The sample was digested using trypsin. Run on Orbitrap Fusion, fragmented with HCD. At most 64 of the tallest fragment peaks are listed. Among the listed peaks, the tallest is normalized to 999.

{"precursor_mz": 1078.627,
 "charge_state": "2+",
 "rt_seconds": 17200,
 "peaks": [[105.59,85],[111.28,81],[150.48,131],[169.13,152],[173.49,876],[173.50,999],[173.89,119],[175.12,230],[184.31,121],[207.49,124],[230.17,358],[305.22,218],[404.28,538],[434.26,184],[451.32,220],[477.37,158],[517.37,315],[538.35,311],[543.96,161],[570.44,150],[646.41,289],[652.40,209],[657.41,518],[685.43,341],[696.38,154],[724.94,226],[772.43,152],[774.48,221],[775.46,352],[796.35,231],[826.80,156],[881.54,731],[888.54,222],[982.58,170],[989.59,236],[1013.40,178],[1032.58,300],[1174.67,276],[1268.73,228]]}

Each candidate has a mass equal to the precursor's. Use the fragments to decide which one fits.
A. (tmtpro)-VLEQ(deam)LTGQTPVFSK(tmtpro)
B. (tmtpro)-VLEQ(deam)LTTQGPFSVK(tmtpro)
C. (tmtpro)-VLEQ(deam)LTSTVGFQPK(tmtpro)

It is A, (tmtpro)-VLEQ(deam)LTGQTPVFSK(tmtpro).

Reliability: 99%
Labelled peaks: 881.54 is y5, 404.28 is b1, 775.46 is b4, 685.43 is y3, 517.37 is b2, 538.35 is y2, 646.41 is b3, 1174.67 is b8, 989.59 is b6, 1268.73 is y9, 888.54 is b5, 451.32 is y1, 305.22 is intact tag